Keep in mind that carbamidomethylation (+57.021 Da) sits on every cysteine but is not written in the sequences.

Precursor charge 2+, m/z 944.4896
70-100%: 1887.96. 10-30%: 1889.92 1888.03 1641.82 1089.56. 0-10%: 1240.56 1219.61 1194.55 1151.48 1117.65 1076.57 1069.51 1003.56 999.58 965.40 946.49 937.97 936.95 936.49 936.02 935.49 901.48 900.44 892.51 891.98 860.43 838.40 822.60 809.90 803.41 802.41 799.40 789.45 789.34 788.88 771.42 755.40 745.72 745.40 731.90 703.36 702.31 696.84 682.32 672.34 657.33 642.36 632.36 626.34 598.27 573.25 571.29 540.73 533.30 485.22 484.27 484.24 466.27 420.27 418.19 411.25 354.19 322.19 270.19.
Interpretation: GLVVDWQ(+0.98)TSVGNVDNKR
Estimated probability: 85%
Modified residues: deamidation on Q7 | Precursor error: +8.5 ppm | Residues whose order the peaks leave open: G1-V3, V4-D5, W6-Q7, N12-R17
Annotated peaks:
270.19: b3
466.27: b5-H2O
484.27: b5
745.40: y6
799.40: b7
802.41: y7
809.90: y14^2+
900.44: b8
901.48: y8
935.49: precursor-H2O^2+
1069.51: b10-NH3
1089.56: y10
1240.56: b12-NH3

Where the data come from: The sample was sourced from Chryseobacterium nematophagum. Proteins were digested with trypsin. The peptides were measured on timsTOF HT.